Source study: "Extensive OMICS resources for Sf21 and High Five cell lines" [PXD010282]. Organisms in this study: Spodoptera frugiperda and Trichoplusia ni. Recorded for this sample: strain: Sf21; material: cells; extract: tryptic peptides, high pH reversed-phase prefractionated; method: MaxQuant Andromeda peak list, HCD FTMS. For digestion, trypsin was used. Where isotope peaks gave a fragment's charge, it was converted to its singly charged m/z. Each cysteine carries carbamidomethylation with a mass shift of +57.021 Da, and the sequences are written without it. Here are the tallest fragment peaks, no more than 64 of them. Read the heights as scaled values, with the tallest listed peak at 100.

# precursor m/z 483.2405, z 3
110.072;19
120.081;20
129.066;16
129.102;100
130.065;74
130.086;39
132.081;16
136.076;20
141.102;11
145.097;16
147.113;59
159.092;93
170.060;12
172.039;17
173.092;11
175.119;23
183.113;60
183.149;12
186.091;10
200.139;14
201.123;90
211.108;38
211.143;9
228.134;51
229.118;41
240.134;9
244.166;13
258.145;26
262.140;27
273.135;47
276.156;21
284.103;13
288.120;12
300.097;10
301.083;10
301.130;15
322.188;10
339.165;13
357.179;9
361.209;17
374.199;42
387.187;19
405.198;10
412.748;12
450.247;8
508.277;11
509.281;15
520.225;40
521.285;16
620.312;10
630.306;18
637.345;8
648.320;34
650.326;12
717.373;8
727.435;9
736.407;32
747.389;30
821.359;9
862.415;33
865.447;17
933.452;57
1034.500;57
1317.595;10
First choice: LNWTADVKDEEK (secure)
Elemental formula: C63H98N16O23 | Precursor mass error: +0.4 ppm | Explained intensity: 54% | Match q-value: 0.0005 | Observed mass: 1446.700 Da | Order not fixed by the main ion series: L1-N2
Explained peaks:
- 129.10: y1-H2O
- 130.09: y1-NH3
- 145.10: internal TA-CO
- 147.11: y1
- 159.09: imm W
- 173.09: internal TA
- 200.14: a2
- 211.11: b2-NH3
- 228.13: b2
- 258.15: y2-H2O
- 273.14: internal NW-CO
- 276.16: y2
- 288.12: internal TAD
- 301.13: internal NW
- 374.20: y6++
- 387.19: y3-H2O
- 405.20: y3
- 520.23: y4
- 630.31: y5-H2O
- 648.32: y5
- 747.39: y6
- 862.42: y7
- 933.45: y8
- 1034.50: y9
- 1317.60: y11-NH3